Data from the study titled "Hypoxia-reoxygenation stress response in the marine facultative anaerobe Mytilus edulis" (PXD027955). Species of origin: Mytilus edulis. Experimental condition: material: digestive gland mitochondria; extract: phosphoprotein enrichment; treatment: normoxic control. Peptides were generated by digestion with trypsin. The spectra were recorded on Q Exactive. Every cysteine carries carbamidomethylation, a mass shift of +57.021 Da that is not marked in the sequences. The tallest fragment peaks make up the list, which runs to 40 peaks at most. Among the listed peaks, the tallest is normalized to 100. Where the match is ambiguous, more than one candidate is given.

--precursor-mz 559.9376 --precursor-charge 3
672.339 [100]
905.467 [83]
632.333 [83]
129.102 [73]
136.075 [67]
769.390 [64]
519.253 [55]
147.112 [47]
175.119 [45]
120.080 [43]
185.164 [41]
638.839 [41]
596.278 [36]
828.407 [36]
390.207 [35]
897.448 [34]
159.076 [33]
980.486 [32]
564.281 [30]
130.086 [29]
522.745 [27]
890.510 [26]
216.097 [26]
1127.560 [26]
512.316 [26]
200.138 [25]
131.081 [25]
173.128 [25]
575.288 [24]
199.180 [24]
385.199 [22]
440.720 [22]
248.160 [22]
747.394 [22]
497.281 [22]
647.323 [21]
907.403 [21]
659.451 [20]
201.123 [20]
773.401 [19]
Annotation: imm F at 120.080, a2 at 131.081, b2 at 159.076, y1 at 175.119, y6^2 at 385.199, y3 at 390.207, y4 at 519.253, y8^2 at 522.745, y9-CH4SO^2 at 564.281, y9^2 at 596.278, y5 at 632.333, y6 at 769.390, y7 at 897.448, y8-CH4SO at 980.486, y9-CH4SO at 1127.560
Proposed peptides:
1. TGTNLFM[+15.9949]QHLESQR, 99%
Modifications: oxidation on M7 | Calculated monoisotopic mass: 1676.7941 Da | Precursor mass error: -1.8 ppm | Matched intensity: 40% | Cleavages seen: 9 of 13 | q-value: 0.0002 | From protein: Uncharacterized protein (MEDL_24036, A0A8S3RNQ2) | Order not fixed by the main ion series: T1-G2, T3-L5, S12-Q13